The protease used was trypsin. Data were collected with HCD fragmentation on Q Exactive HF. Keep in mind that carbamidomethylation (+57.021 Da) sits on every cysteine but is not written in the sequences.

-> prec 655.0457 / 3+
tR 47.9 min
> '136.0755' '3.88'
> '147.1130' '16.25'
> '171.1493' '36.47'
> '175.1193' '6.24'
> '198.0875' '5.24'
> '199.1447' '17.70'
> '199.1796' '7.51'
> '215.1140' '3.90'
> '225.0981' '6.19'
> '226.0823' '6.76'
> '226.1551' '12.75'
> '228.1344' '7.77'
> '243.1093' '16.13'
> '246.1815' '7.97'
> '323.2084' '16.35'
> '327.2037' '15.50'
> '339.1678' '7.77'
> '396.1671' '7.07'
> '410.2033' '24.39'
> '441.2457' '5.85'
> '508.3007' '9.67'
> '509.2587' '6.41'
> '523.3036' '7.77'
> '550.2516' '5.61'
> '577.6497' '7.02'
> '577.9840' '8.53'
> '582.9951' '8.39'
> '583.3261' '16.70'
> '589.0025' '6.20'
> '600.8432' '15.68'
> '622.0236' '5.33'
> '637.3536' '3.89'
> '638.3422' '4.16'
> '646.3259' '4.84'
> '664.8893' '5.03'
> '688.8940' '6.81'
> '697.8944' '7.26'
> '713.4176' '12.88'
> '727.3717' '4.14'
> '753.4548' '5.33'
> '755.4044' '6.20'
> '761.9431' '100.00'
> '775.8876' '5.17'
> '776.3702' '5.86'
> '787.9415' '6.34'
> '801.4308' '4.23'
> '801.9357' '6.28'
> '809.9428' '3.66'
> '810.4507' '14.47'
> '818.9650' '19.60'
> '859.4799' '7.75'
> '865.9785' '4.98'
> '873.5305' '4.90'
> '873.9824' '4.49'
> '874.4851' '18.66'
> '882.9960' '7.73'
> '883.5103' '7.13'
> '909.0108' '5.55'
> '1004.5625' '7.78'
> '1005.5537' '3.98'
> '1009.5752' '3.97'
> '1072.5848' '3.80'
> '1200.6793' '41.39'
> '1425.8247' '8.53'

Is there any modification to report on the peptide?
No, there is none to report.

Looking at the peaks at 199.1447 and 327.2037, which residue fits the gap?
Difference 128.0590, in line with glutamine (Q) (residue mass 128.0586).

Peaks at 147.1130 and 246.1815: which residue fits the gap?
Gap: 99.0685 | Match: valine (V) | Residue mass: 99.0684

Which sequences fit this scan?
#1 VVQNPPKPVMTTRPTAVK: very strong

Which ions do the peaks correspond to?
147.1130: y1, 171.1493: a2, 199.1447: b2, 215.1140: internal-QN-CO, 226.1551: internal-PK, 228.1344: internal-VQ, 243.1093: internal-QN, 246.1815: y2, 323.2084: internal-PPK, 327.2037: b3, 441.2457: b4, 589.0025: y16^3, 600.8432: y11^2, 622.0236: y17^3, 638.3422: b12-NH3^2, 664.8893: y12^2, 713.4176: y13^2, 761.9431: y14^2, 810.4507: y15-NH3^2, 818.9650: y15^2, 859.4799: b16^2, 873.9824: y16-H2O^2, 874.4851: y16-NH3^2, 882.9960: y16^2, 909.0108: b17^2, 1004.5625: y9, 1200.6793: y11, 1425.8247: y13